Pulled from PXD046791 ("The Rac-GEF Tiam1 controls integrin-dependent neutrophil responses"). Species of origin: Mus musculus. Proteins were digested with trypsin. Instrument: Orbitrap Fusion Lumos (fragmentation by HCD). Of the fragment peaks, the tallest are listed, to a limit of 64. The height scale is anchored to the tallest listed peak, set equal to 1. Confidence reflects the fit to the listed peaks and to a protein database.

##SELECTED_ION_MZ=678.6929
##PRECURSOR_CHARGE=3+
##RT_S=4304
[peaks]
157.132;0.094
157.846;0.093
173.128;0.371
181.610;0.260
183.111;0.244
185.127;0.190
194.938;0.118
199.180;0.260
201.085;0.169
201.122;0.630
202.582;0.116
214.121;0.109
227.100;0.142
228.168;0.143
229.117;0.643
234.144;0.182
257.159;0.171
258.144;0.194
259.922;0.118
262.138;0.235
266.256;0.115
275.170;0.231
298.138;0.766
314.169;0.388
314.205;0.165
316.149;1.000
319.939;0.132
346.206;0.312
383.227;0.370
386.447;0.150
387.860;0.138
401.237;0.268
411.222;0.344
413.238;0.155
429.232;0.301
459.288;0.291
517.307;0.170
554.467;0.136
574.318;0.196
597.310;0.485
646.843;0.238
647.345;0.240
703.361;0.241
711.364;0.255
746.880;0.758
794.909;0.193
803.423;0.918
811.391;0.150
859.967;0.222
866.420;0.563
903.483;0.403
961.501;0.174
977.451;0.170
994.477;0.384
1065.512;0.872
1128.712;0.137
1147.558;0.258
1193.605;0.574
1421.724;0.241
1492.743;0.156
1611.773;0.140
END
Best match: LDSIIAEVKAQYEDIAQK - firm
PTMs: none; Molecular formula: C90H148N22O31; Calculated mass: 2033.0681 Da; Matched intensity: 76%; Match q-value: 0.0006; Precursor neutral mass: 2033.057 Da; Termini: one end was not made by the enzyme
Fragment ions:
- 157.132: int IA-CO
- 185.127: int IA
- 201.085: int AE
- 201.122: a2+
- 228.168: int VK
- 229.117: b2+
- 257.159: y2-H2O+
- 258.144: y2-NH3+
- 275.170: y2+
- 298.138: b3-H2O+
- 314.169: int IAE
- 314.205: int SII
- 316.149: b3+
- 346.206: y3+
- 401.237: a4+
- 411.222: b4-H2O+
- 413.238: int IAEV
- 429.232: b4+
- 459.288: y4+
- 574.318: y5+
- 597.310: y10++
- 646.843: y11++
- 647.345: y11++ isotope
- 703.361: y6+
- 711.364: y12++
- 746.880: y13++
- 794.909: y14-NH3++
- 803.423: y14++
- 859.967: y15++
- 866.420: y7+
- 903.483: y16++
- 977.451: y8-NH3+
- 994.477: y8+
- 1065.512: y9+
- 1193.605: y10+
- 1421.724: y12+
- 1492.743: y13+